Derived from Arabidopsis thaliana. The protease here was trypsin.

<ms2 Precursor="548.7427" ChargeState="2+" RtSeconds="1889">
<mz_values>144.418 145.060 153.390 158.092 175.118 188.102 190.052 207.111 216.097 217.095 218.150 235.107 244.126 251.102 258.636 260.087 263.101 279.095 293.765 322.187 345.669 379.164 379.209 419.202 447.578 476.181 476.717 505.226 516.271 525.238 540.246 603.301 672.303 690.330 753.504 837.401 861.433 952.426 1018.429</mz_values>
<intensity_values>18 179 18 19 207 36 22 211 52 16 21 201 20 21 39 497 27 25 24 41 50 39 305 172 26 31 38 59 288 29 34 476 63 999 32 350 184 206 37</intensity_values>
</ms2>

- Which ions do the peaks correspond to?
  690.330 → y6
260.087 → b3
603.301 → y5
837.401 → y7
379.209 → y3
516.271 → y4
207.111 → FS-CO internal
175.118 → y1
952.426 → y8
235.107 → FS internal
145.060 → b2
419.202 → y7 2+
505.226 → y9 2+
345.669 → y6 2+
322.187 → y2
476.717 → y8 2+
476.181 → b5-H2O
263.101 → DF internal
158.092 → y1-NH3
217.095 → FS-H2O internal

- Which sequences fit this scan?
  SGDFSSHGFR 99%